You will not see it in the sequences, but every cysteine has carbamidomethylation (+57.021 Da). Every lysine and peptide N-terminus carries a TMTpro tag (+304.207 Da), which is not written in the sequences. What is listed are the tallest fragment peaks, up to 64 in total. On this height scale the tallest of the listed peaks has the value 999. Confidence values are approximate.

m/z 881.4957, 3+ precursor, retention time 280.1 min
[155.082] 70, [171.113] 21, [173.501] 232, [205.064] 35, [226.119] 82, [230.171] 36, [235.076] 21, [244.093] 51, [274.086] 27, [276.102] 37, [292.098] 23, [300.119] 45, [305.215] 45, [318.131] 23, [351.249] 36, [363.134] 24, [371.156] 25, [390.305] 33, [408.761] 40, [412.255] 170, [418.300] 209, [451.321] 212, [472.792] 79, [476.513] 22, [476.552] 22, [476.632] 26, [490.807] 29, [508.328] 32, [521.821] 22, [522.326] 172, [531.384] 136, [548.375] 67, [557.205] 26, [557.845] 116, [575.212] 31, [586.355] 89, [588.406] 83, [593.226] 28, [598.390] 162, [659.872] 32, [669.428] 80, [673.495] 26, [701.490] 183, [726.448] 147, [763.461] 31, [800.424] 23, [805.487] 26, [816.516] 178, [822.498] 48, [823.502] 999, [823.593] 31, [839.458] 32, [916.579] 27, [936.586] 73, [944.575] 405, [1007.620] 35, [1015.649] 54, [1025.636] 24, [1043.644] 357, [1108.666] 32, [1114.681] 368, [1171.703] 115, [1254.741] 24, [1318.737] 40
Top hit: IIGLDQVAGM(+15.99)SETALPGAFK (prob. 99%)
Modified residues: oxidation on M10
Formula: C106[13C]14H198N24[15N]4O35S
Calculated mass: 2641.4646 Da
Mass error: +0.2 ppm
Share of listed intensity explained: 78%
Bond coverage: 18 of 19
Protein match: Myosin-9 (Myh9, Q8VDD5)
Protein positions: 618-637
Peak labels: 823.502 (y5), 944.575 (b6), 1114.681 (b8), 1043.644 (b7), 451.321 (y1), 418.300 (b1), 701.490 (b4), 816.516 (b5), 412.255 (y5++), 598.390 (y2), 726.448 (y4), 531.384 (b2), 1171.703 (b9), 588.406 (b3), 226.119 (internal PGA), 669.428 (y3), 936.586 (y6), 155.082 (internal PG), 1015.649 (a7), 244.093 (internal DQ), 300.119 (internal SET-H2O), 305.215 (intact tag), 1318.737 (b10), 276.102 (internal AGM(+15.99)), 1007.620 (y7), 205.064 (internal GM(+15.99)), 390.305 (a1), 1108.666 (y8), 274.086 (internal GM(+15.99)S-H2O), 916.579 (a6), 673.495 (a4), 363.134 (internal AGM(+15.99)S), 1254.741 (b10-CH4SO), 1025.636 (b7-H2O), 292.098 (internal GM(+15.99)S), 800.424 (y13++), 318.131 (internal SET), 235.076 (internal M(+15.99)S), 171.113 (internal IG)

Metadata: This one is from Mus musculus. Proteins were digested with trypsin. How were the spectra acquired? On Orbitrap Fusion, using HCD.